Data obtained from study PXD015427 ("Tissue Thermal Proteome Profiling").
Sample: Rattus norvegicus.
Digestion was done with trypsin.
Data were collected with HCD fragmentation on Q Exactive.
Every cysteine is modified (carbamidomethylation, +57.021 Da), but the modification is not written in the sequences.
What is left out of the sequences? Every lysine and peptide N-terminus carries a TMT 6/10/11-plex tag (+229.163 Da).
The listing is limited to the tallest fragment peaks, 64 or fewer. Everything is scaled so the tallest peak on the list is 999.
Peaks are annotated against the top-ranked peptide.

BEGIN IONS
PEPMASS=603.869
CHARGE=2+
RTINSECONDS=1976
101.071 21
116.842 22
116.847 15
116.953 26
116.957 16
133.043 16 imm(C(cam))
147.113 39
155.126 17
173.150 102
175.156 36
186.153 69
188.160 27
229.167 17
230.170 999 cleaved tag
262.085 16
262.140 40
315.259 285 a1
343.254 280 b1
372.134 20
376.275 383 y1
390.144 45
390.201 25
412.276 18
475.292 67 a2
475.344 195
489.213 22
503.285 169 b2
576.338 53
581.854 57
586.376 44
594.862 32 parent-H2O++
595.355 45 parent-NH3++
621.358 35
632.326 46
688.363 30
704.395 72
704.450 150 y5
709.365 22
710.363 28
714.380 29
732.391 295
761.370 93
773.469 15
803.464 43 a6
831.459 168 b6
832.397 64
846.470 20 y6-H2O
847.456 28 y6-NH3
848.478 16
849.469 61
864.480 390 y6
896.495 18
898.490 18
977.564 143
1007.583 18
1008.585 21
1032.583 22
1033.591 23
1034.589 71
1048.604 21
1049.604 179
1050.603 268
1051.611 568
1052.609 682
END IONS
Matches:
- LCGSALK | 50%
- ICGSALK | 5%
Neutral mass: 1205.723 Da